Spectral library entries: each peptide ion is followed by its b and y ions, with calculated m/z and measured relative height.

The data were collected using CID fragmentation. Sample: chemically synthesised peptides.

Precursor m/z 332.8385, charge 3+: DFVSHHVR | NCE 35
[175.119, 2] = y1
[206.127, 1] = y3++
[263.103, 12] = b2
[274.656, 7] = y4++
[318.172, 25] = y5++
[362.171, 2] = b3
[367.706, 100] = y6++
[411.246, 3] = y3
[441.241, 2] = y7++

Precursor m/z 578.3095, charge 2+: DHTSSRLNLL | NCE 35
[245.186, 3] = y2
[253.093, 62] = b2
[354.141, 9] = b3
[359.229, 1] = y3
[399.199, 2] = b7++
[441.173, 2] = b4
[456.220, 37] = b8++
[472.313, 2] = y4
[512.762, 100] = b9++
[520.796, 28] = y9++
[628.414, 3] = y5
[684.306, 4] = b6
[715.446, 12] = y6
[797.390, 6] = b7
[802.478, 59] = y7
[903.526, 66] = y8
[911.433, 6] = b8
[1024.517, 1] = b9

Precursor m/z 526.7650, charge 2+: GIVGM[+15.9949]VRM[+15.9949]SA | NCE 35
[171.113, 6] = b2
[177.087, 2] = y2
[270.181, 11] = b3
[324.122, 6] = y3
[327.203, 5] = b4
[363.667, 2] = y6++
[365.207, 2] = b7++
[392.178, 4] = y7++
[438.725, 10] = b8++
[441.712, 100] = y8++
[474.238, 11] = b5
[480.223, 31] = y4
[482.241, 47] = b9++
[498.254, 6] = y9++
[573.307, 15] = b6
[579.292, 17] = y5
[726.327, 11] = y6
[729.408, 9] = b7
[783.349, 65] = y7
[876.443, 7] = b8
[882.417, 22] = y8

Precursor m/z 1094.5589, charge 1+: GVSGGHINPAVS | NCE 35
[495.231, 4] = b6
[608.315, 18] = b7
[722.358, 36] = b8
[737.394, 2] = y7
[819.411, 2] = b9
[851.437, 3] = y9
[890.448, 13] = b10
[938.469, 5] = y10
[989.516, 100] = b11

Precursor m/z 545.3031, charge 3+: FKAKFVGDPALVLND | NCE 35
[248.088, 10] = y2
[361.172, 20] = y3
[447.248, 3] = b8++
[460.240, 5] = y4
[495.774, 2] = b9++
[531.293, 5] = b10++
[587.835, 16] = b11++
[637.369, 100] = b12++
[679.869, 2] = y13++
[693.911, 44] = b13++
[750.932, 35] = b14++